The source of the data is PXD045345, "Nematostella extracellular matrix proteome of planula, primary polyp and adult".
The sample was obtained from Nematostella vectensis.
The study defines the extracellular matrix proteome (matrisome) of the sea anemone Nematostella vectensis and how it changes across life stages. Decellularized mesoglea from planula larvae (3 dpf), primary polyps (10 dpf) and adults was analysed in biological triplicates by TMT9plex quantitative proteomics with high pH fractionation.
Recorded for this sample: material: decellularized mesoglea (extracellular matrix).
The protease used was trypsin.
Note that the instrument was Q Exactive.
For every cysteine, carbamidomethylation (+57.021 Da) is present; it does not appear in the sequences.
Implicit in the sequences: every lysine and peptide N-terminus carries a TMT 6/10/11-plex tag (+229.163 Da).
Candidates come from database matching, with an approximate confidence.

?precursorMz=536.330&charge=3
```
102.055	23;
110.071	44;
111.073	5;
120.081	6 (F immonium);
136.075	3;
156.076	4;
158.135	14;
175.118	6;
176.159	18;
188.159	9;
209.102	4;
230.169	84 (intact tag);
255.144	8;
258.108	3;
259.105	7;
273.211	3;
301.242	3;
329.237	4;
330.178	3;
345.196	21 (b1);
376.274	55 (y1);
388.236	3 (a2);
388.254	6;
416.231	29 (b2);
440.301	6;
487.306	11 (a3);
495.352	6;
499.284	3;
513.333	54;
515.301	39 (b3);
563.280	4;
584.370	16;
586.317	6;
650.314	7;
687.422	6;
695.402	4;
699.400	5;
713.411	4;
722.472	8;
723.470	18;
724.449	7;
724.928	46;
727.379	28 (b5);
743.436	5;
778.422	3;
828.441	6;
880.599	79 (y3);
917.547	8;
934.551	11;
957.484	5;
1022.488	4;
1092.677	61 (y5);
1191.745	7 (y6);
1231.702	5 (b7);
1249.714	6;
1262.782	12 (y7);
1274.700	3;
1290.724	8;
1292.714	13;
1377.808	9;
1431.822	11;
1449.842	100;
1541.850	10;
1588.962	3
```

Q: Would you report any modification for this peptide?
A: Negative.

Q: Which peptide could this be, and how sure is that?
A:
1. DAVPDFKK (98%)

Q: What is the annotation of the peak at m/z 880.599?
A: At m/z 880.599: y3, corresponding to the last 3 residues (FKK), charge 1+.

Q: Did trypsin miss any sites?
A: No cut occurred after K7, so the count is 1.

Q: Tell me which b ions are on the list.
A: b1, b2, b3, b5 and b7.

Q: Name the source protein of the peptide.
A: phosphoenolpyruvate carboxykinase (GTP) (NEMVEDRAFT_v1g103590, A7S418), residues 94 to 101.